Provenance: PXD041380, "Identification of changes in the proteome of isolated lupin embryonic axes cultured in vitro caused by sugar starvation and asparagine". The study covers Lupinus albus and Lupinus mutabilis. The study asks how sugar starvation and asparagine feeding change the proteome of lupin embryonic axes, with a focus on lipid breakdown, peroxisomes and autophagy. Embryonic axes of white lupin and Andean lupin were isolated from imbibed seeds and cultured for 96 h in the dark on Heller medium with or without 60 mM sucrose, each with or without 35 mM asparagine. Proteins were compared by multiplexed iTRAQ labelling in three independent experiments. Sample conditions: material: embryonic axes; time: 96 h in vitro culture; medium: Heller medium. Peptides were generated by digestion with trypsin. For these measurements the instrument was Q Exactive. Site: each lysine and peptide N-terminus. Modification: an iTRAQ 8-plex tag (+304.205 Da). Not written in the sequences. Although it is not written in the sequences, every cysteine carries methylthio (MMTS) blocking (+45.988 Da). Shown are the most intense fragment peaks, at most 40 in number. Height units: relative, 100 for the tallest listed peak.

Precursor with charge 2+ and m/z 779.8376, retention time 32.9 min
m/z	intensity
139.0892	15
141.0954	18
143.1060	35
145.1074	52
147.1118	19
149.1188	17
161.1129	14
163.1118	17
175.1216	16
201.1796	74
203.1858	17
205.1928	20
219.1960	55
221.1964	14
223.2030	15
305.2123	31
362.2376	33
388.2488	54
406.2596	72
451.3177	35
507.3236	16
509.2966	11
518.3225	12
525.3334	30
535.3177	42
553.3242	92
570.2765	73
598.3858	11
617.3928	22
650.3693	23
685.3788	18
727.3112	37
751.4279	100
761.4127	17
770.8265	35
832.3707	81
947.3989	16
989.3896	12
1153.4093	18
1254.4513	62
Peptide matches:
1) TGCN[+0.9840]FDGSGHGR | 80%
Neutral mass: 1557.661 Da
Fragment ions: {"175.1216": "y1+", "305.2123": "cleaved tag", "406.2596": "b1+", "570.2765": "y6+", "727.3112": "b4+", "770.8265": "prec-H2O++", "832.3707": "y8+", "947.3989": "y9+", "989.3896": "b6+", "1153.4093": "y11+"}